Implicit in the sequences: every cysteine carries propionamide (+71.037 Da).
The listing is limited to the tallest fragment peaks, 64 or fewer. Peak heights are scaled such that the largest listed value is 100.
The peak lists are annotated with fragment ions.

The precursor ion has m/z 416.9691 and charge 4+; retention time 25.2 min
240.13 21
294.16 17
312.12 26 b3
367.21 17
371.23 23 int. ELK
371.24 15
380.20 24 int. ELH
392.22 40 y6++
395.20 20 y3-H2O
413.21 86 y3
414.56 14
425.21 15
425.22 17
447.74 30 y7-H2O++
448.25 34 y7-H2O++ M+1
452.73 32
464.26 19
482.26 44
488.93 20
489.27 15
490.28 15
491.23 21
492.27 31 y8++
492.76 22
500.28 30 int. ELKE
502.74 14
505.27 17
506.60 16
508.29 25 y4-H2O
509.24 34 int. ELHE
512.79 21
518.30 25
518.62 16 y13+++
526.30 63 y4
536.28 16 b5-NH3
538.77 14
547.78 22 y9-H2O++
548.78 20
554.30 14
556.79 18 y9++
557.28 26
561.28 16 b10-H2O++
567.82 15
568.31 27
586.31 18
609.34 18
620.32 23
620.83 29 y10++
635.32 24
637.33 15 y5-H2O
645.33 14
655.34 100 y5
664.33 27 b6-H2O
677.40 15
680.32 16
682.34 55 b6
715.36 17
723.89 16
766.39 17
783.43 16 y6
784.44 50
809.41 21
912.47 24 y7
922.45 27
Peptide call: [Glu->pyro-Glu]-EAELKEAEKELHEK (75%); anything else (25%)

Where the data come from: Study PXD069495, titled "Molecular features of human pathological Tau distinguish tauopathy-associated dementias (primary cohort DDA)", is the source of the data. The biological material was derived from Homo sapiens. The sample: material: cerebral cortex; clinical group: chronic traumatic encephalopathy; extract: sarkosyl-insoluble fraction. Protease for the digest: trypsin. Spectrometer: timsTOF Pro.